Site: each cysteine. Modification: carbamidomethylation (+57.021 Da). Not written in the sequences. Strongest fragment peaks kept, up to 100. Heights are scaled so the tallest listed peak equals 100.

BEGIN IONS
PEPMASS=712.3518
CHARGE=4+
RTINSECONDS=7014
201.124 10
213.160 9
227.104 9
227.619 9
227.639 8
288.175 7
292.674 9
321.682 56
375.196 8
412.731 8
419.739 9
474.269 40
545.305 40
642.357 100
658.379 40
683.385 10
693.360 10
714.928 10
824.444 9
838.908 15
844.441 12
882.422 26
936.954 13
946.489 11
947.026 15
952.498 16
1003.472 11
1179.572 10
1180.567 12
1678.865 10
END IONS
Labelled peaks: [(321.682, "y6²⁺"), (375.196, "y3"), (474.269, "y4"), (545.305, "y5"), (642.357, "y6"), (693.360, "b7-H2O"), (824.444, "b8"), (838.908, "y16²⁺"), (844.441, "y8"), (882.422, "y17²⁺"), (952.498, "b9"), (1003.472, "y19-NH3²⁺"), (1179.572, "y11"), (1180.567, "y11+i")]
Sequence: TPGLDNLLQMSGFVGHGFMMAPAVAER
Confidence: good
Could also be: -
Mods: none
Monoisotopic mass: 2845.3714 Da
Precursor mass error: +2.4 ppm
Cleavages seen: 10 of 26
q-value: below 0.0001
Species: Myxococcus xanthus
Observed mass: 2845.378 Da
Residues the ladder does not order: T1-L8, G12-H16, G17-M19, M20-A21, A25-R27

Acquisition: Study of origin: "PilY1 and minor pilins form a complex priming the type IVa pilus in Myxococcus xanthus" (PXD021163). Sample species: Myxococcus xanthus DK 1622. Experimental condition: strain: DK1622 derivative. Cleavage enzyme: trypsin. The measurements were made on Q Exactive.